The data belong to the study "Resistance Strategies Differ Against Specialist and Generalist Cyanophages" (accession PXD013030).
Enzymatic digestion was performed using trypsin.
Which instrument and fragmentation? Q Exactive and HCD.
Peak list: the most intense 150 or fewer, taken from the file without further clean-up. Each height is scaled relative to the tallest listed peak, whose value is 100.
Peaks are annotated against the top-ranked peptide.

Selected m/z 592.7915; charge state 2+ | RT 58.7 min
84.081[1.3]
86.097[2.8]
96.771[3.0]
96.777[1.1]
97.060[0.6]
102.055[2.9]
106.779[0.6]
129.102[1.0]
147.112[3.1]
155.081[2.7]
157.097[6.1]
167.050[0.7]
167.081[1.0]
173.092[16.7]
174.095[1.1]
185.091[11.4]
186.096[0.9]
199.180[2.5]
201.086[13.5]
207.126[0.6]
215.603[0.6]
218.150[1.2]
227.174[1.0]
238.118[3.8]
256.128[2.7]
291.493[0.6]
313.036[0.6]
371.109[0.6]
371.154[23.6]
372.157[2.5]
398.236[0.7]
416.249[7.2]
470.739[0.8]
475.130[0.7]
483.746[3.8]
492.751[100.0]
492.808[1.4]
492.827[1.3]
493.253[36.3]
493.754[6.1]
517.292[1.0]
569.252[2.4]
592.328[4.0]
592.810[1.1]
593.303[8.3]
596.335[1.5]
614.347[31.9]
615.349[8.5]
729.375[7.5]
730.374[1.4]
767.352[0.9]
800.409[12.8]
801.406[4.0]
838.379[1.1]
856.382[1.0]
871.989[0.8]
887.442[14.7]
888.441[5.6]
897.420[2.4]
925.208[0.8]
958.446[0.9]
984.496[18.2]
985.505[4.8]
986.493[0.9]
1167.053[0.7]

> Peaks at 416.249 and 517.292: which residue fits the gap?
Observed difference: 101.043. Matching residue: threonine (T). Residue mass: 101.048.

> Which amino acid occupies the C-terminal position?
Lysine [K].

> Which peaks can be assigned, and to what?
492.751  y10^2
493.253  y10^2 M+1
614.347  y6
371.154  internal PSAD
984.496  y10
173.092  a2
887.442  y9
201.086  b2
800.409  y8
185.091  internal PS
615.349  y6 M+1
729.375  y7
416.249  y4
493.754  y10^2 M+2
157.097  internal PS-CO
888.441  y9 M+1
985.505  y10 M+1
801.406  y8 M+1
238.118  internal PSA-H2O
483.746  y10-H2O^2
147.112  y1
102.055  Imm-E
256.128  internal PSA
372.157  internal PSAD M+1
569.252  internal PSADPT
596.335  y6-H2O
730.374  y7 M+1
84.081  Imm-K-NH3
218.150  y2
174.095  a2 M+1
129.102  y1-H2O
517.292  y5
167.081  internal PS-H2O
186.096  internal PS M+1
398.236  y4-H2O

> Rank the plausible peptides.
AEPSADPTPTAK
ID confidence: 99%

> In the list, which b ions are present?
b2.

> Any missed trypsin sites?
No site was missed.